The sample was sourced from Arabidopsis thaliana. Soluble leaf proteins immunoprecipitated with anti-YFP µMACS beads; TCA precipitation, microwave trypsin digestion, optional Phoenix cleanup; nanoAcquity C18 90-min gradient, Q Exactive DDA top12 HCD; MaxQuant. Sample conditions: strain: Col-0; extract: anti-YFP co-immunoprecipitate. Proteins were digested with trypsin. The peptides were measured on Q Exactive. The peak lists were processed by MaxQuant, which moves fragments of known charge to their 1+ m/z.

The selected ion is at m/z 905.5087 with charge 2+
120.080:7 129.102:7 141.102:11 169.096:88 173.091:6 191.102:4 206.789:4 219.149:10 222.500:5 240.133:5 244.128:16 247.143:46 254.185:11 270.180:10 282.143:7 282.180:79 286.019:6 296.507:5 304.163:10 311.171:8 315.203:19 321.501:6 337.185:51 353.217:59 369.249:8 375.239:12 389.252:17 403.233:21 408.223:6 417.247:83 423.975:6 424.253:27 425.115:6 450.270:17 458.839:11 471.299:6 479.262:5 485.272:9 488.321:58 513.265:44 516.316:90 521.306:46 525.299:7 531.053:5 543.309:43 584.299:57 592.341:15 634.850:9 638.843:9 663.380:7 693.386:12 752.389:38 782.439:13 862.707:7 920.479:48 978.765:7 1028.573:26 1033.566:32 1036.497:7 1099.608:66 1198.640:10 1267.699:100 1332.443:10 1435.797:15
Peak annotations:
- imm. F, 120.080
- y2-H2O, 173.091
- y2, 191.102
- a2, 219.149
- internal APA, 240.133
- y3-H2O, 244.128
- b2, 247.143
- internal VGL, 270.180
- internal PAI, 282.180
- internal FVG, 304.163
- internal APAP, 337.185
- internal APAI, 353.217
- a4, 375.239
- b4, 403.233
- internal FVGL, 417.247
- internal PAIAA, 424.253
- internal PAPAI, 450.270
- a5, 488.321
- internal PTTGGV, 513.265
- b5, 516.316
- internal PAPAIA, 521.306
- y6-H2O, 525.299
- y6, 543.309
- y8-H2O, 693.386
- y9, 782.439
- b11, 1028.573
- b12, 1099.608
- b14, 1267.699
- b16, 1435.797
Candidate: VFVGLPTTGGVAPAPAIAAT
Estimated confidence: 90%
Chemical formula: C84H136N20O24 | Theoretical neutral mass: 1809.0036 Da | Precursor mass error: -0.4 ppm | Bonds covered: 8 of 19 | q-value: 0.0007 | Species: Arabidopsis thaliana | Observed mass: 1809.003 Da | Specificity: one end was not made by the enzyme | Order taken from the database: V1-F2, V3-G4, P6-V11, P13-A14, P15-A16, I17-A18, A19-T20